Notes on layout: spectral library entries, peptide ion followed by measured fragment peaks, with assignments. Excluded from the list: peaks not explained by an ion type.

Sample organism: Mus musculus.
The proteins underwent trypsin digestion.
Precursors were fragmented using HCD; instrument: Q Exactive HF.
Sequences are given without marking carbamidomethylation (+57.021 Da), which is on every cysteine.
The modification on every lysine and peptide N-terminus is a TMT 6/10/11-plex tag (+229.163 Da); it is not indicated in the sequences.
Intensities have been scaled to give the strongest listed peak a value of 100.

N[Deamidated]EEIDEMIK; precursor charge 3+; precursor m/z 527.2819
102.055	24% [E immonium]
104.053	19% [M immonium]
201.123	4% [int. ID-CO]
217.082	6% [int. DE-CO]
229.118	4% [int. ID]
230.170	58% [cleaved tag]
245.077	12% [int. DE]
345.197	38% [b1]
376.276	100% [y1]
474.240	18% [b2]
489.360	60% [y2]
575.287	16% [a3]
585.271	3% [b3-H2O]
603.282	57% [b3]
620.400	16% [y3]
688.372	9% [a4]
716.366	12% [b4]
749.444	5% [y4]
831.393	48% [b5]
932.441	9% [a6]
960.436	25% [b6]
Confidence in the match: high